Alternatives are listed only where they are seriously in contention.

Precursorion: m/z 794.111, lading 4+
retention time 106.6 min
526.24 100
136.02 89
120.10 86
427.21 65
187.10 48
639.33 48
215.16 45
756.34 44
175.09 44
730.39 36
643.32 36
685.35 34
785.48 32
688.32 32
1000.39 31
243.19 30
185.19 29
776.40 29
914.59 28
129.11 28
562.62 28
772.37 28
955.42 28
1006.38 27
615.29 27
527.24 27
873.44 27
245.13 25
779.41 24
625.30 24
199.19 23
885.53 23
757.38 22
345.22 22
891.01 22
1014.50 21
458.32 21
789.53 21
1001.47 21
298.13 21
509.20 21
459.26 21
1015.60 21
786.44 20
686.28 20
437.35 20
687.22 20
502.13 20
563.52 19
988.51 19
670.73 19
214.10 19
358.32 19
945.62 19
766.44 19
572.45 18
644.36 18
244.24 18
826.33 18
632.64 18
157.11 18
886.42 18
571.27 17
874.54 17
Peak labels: y1+ +R = 175.09 | y3+ +HD = 427.21 | y3++ = 214.10 | y4+ +V = 526.24 | y5+ +I = 639.33 | y6+ +F = 786.44 | y7+ +S = 873.44 | y7++ = 437.35 | y8+ +D = 988.51 | b5+ = 643.32 | b6+ +L = 756.34 | b7+ +E = 885.53 | b8+ +D = 1000.39 | y1-H2O+ = 157.11 | y4-NH3+ = 509.20 | b5-H2O+ = 625.30 | b13++ or y13++ = 826.33 | y14++ or b14-H2O++ = 891.01 | imm F = 120.10 | imm Y = 136.02 | y4+ isotope = 527.24 | b5+ isotope = 644.36 | b6+ isotope = 757.38 | y7+ isotope = 874.54 | b8+ isotope = 1001.47
Suggested sequence: YDNHLLEDYTEEEFKQMDSFIVHDR, confident
Chemical formula: C140H201N35O48S
Monoisotopic mass: 3172.4084 Da
Cleavages seen: 11 of 24
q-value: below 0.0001
Observed mass: 3172.415 Da

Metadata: Sample source (organism): Salmonella phage SPN3US. The study asks whether mass spectrometry can characterise the proteome of the giant Salmonella phage SPN3US during liquid infection of Salmonella Typhimurium. Cultures were infected with phage or mock-infected with buffer and sampled at several time points after infection. Whole-cell proteins were separated by SDS-PAGE and each lane was cut into slices for LC-MS/MS. Conditions of this sample: material: cells; medium: M9CA medium with glucose. enzyme=trypsin. Instrument used: Orbitrap Fusion Lumos. Fragments were measured at unit resolution, so match them within 0.5 m/z.